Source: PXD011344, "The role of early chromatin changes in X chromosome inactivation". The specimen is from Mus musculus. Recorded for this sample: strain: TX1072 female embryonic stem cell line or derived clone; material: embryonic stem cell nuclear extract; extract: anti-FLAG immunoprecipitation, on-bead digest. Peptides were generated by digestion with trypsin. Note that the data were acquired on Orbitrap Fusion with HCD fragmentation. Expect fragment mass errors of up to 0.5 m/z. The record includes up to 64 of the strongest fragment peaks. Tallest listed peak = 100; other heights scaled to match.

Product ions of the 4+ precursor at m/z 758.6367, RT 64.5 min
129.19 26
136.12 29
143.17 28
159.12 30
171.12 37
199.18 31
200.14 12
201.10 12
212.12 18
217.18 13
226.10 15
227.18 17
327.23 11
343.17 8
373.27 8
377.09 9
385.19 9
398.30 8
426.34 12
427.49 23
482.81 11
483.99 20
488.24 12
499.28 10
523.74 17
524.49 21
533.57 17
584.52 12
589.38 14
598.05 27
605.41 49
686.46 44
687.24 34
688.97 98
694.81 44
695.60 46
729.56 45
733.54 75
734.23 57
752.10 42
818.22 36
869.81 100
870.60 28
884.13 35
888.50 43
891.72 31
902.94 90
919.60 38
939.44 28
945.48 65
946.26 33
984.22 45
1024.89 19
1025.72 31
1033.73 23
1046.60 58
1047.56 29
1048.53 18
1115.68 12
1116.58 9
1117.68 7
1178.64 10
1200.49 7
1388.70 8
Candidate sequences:
1) TPQVGDRVLVEATYNPNMPFKWNAQR, very high, 99%
Molecular formula: C135H207N39O39S | Monoisotopic mass: 3030.5134 Da | Error: +1.4 ppm | Explained intensity: 40% | Cleavages seen: 13 of 25 | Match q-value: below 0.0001
Labelled peaks:
129.19 26 n/a
136.12 29 Y immonium
143.17 28 n/a
159.12 30 W immonium
171.12 37 a2
199.18 31 b2
200.14 12 n/a
201.10 12 n/a
212.12 18 n/a
217.18 13 n/a
226.10 15 n/a
227.18 17 n/a
327.23 11 b3
343.17 8 n/a
373.27 8 n/a
377.09 9 n/a
385.19 9 n/a
398.30 8 a4
426.34 12 b4
427.49 23 b8++
482.81 11 n/a
483.99 20 b9++
488.24 12 y4
499.28 10 n/a
523.74 17 y8++
524.49 21 n/a
533.57 17 b10++
584.52 12 n/a
589.38 14 n/a
598.05 27 b11++ or b6
605.41 49 n/a
686.46 44 n/a
687.24 34 n/a
688.97 98 n/a
694.81 44 y11++
695.60 46 n/a
729.56 45 n/a
733.54 75 n/a
734.23 57 n/a
752.10 42 y12++
818.22 36 n/a
869.81 100 y22+++
870.60 28 n/a
884.13 35 y14++
888.50 43 n/a
891.72 31 n/a
902.94 90 n/a
919.60 38 y15++
939.44 28 n/a
945.48 65 y24+++
946.26 33 n/a
984.22 45 y16++
1024.89 19 n/a
1025.72 31 n/a
1033.73 23 y17++
1046.60 58 y8
1047.56 29 n/a
1048.53 18 n/a
1115.68 12 b20++
1116.58 9 n/a
1117.68 7 n/a
1178.64 10 n/a
1200.49 7 n/a
1388.70 8 y11